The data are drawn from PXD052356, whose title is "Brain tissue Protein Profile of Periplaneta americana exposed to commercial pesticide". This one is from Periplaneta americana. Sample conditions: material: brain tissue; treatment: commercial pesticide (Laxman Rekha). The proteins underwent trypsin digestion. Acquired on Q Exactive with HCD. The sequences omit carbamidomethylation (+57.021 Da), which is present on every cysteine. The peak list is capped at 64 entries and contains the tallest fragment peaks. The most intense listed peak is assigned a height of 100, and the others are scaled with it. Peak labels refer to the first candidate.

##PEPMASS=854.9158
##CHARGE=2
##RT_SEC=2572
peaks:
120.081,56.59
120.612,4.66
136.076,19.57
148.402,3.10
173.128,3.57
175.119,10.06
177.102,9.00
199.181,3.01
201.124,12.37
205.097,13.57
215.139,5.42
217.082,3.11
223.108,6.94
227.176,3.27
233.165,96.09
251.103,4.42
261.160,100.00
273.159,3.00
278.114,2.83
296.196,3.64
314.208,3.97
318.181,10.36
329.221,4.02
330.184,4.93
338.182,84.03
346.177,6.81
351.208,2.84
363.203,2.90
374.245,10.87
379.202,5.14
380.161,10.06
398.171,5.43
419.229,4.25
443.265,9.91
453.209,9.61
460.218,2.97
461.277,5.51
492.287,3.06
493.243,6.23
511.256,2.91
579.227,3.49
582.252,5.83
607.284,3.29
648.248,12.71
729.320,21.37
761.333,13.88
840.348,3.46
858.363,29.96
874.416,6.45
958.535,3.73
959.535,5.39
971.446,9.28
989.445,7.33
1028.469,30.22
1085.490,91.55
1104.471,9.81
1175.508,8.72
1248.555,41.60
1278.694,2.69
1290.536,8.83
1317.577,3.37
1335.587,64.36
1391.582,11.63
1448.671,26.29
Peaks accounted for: 175.12: y1; 338.18: y2; 453.21: y3; 582.25: y4; 729.32: y5; 858.36: y6; 971.45: y7; 1028.47: y8; 1085.49: y9; 1248.56: y10; 1335.59: y11; 1448.67: y12; 261.16: b2; 374.25: b3; 461.28: b4; 840.35: y6-H2O; 1317.58: y11-H2O; 443.27: b4-H2O; 233.17: a2; 173.13: int LS-CO; 199.18: int LL-CO; 201.12: int LS; 223.11: int SY-CO; 227.18: int LL; 251.10: int SY; 278.11: int YGG; 296.20: int LLS-H2O; 314.21: int LLS; 120.08: Imm-F; 136.08: Imm-Y
Likeliest peptide: FLLSYGGIEFEDYR - near certain
Formula: C81H113N17O24
Monoisotopic mass: 1707.8144 Da
Mass error: +1.5 ppm
Explained intensity: 79%
Backbone bonds with an ion: 12 of 13
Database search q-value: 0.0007
From protein: glutathione transferase (ANN_03740, A0A2P0XJ18)
Residues: 21-34
Protein's organism: Periplaneta americana
Neutral mass: 1707.817 Da